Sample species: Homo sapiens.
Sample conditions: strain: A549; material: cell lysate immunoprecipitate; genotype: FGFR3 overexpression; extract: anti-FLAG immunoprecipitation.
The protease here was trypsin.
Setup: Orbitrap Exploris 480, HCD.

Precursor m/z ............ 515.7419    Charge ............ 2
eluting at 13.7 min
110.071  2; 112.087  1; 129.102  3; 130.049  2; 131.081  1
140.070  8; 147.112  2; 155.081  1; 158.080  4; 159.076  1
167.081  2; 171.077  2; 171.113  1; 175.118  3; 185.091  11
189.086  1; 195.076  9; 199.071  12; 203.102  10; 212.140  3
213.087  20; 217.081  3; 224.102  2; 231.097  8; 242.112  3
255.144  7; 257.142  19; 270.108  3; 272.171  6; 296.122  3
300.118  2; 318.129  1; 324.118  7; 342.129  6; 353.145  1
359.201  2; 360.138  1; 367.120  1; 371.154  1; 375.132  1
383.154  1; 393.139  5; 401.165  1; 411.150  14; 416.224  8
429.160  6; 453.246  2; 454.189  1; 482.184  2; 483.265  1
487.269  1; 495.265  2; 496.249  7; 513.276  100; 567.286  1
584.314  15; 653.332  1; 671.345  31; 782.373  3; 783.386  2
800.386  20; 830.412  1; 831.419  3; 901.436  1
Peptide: ETESAPGSPR
Conf.: 0.99
Elemental formula: C41H67N13O18; Monoisotopic mass: 1029.4727 Da; Explained intensity: 79%; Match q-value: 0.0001; Species: Homo sapiens
Fragment ions:
y1	175.118
y2	272.171
y3	359.201
y4	416.224
y5	513.276
y5^2+	257.142
y6	584.314
y7	671.345
y8	800.386
y9	901.436
b2	231.097
b3	360.138
y2-NH3	255.144
y5-H2O	495.265
y5-NH3	496.249
y6-NH3	567.286
y7-H2O	653.332
y8-H2O	782.373
b2-H2O	213.087
b3-H2O	342.129
b4-H2O	429.160
a2	203.102
int(SA-CO)	131.081
int(PG)	155.081
int(SA)	159.076
int(SP-H2O)	167.081
int(SP)	185.091
int(ES-CO)	189.086
int(ES-H2O)	199.071
int(ES)	217.081
int(PGS-H2O)	224.102
int(PGS)	242.112
int(TES-H2O)	300.118
int(TES)	318.129
immonium R-NH3	112.087